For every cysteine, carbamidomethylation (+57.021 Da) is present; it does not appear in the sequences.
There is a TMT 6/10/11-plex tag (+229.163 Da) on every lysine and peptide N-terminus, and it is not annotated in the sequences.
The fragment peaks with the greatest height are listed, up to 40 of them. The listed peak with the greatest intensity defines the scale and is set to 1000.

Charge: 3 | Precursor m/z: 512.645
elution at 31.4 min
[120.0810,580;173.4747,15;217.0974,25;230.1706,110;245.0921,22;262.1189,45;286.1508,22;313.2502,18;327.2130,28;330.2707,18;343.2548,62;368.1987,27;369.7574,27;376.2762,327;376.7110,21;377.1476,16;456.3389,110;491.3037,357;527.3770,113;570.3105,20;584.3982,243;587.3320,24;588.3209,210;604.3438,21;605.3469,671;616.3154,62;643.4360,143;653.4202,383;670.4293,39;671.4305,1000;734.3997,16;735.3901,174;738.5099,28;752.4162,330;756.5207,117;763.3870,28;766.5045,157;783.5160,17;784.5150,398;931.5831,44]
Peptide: LLAGSIFNDK
Confidence: almost certain, 99%
Modified residues: only the fixed ones
Calculated monoisotopic mass: 1534.9125 Da
Bond coverage: 9 of 9
Taxon: Chlamydomonas reinhardtii
Order not shown by the fragments: none
Matched peaks:
120.08,Imm-F
230.17,cleaved tag
262.12,int(FN)
343.25,b1
368.20,y4-NH3²⁺
376.28,y1
376.71,y4²⁺
377.15,int(FND)
456.34,b2
491.30,y2
527.38,b3
584.40,b4
587.33,y3-H2O
588.32,y3-NH3
605.35,y3
643.44,a5
653.42,b5-H2O
671.43,b5
734.40,y4-H2O
735.39,y4-NH3
752.42,y4
756.52,a6
766.50,b6-H2O
784.52,b6
931.58,b7

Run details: organism=Chlamydomonas reinhardtii. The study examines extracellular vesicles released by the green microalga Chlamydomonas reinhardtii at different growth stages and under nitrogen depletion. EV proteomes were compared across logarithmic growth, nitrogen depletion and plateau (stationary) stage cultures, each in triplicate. The sample was digested using trypsin. MS instrument: Orbitrap Fusion | fragmentation: HCD.